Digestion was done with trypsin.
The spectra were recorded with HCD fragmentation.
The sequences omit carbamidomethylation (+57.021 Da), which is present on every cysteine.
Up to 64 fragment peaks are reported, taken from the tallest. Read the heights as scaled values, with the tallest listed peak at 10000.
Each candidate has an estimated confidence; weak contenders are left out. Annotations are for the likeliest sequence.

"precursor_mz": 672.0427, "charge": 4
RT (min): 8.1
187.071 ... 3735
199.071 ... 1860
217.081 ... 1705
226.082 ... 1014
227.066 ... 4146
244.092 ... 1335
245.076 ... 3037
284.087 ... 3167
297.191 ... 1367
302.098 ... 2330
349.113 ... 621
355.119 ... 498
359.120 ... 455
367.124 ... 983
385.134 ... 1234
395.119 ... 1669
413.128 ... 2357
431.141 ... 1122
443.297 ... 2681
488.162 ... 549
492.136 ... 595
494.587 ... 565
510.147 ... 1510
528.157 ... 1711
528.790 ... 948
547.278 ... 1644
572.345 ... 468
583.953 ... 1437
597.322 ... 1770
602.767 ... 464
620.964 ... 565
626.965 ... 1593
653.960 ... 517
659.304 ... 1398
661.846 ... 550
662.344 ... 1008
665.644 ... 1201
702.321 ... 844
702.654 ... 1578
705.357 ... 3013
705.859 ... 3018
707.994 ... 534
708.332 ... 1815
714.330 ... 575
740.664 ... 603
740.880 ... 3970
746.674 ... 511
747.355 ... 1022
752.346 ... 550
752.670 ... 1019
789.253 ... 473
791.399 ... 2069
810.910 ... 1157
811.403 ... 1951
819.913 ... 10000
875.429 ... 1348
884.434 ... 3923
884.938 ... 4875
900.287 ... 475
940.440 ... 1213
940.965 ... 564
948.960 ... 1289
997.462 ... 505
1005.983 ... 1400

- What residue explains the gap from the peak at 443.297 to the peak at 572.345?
  The interval measures 129.048 and matches glutamate (E), residue mass 129.043.

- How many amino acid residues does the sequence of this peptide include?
  The peptide has 25 residues.

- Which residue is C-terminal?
  K, lysine.

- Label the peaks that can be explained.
  443.297	y4
572.345	y5 +E
528.790	y10++
597.322	y11++ +H
661.846	y12++ +E
705.357	y13++ +S
740.880	y14++ +A
791.399	y15++ +T
819.913	y16++ +G
884.434	y17++ +E
948.960	y18++ +E
1005.983	y19++ +N
752.346	y21+++ +DE
245.076	b2 +ED
302.098	b3 +G
431.141	b4 +E
789.253	b7 +DEN
810.910	y16-H2O++
811.403	y16-NH3++
875.429	y17-H2O++
940.440	y18-NH3++
997.462	y19-NH3++
227.066	b2-H2O
284.087	b3-H2O
413.128	b4-H2O
528.157	b5-H2O
900.287	b8-H2O
217.081	a2
187.071	int. GE
226.082	int. EN-H2O
244.092	int. EN
297.191	int. PAK
359.120	int. DEN
488.162	int. EDEN
705.859	y13++ 13C
884.938	y17++ 13C

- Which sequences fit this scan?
  EDGEDENEEGTASEHGGQNKEPAKK (confidence 99%)

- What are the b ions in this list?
  b2, b3, b4 and b7.

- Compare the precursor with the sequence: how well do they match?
  Theoretical m/z = 672.0431, thus error = -0.6 ppm.